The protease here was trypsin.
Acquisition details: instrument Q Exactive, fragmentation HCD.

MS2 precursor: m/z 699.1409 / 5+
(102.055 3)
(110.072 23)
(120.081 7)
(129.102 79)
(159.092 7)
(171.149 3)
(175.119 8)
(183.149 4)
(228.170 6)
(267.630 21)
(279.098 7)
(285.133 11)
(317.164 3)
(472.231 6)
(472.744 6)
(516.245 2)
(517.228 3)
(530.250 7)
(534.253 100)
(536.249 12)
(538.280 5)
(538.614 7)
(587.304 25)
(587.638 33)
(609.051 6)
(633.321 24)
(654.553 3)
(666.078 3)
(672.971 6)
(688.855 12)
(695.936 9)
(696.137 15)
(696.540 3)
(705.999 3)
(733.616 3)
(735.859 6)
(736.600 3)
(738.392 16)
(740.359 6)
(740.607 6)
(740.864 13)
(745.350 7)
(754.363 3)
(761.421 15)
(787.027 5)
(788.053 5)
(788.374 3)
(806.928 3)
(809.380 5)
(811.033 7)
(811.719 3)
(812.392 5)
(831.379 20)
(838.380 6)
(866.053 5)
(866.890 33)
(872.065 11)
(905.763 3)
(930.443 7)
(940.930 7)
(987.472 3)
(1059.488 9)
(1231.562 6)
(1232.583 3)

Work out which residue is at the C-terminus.
It is arginine (R).

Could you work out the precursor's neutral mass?
(m/z − 1.00728) × 5 = 3490.668 Da.

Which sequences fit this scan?
WERPFDVEATKEEDFHVDQATTVKVPMMR (0.99)

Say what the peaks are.
y1 at 175.12 | y4 at 534.25 | y4^2 at 267.63 | y5 at 633.32 | y5^2 at 317.16 | y6 at 761.42 | y12^2 at 688.86 | y13^2 at 738.39 | y14^2 at 806.93 | y14^3 at 538.28 | y15^3 at 587.30 | y19^3 at 754.36 | y20^3 at 788.05 | b3 at 472.23 | b6 at 831.38 | b7 at 930.44 | b8 at 1059.49 | b8^2 at 530.25 | b10 at 1231.56 | b13^2 at 809.38 | b14^2 at 866.89 | b16^3 at 672.97 | b17^3 at 706.00 | b19^3 at 787.03 | y4-H2O at 516.25 | y4-NH3 at 517.23 | b12-H2O^2 at 735.86 | internal VK at 228.17 | internal FH at 285.13 | imm E at 102.06 | imm H at 110.07 | imm F at 120.08 | imm W at 159.09 | y14^3 iso1 at 538.61 | y15^3 iso1 at 587.64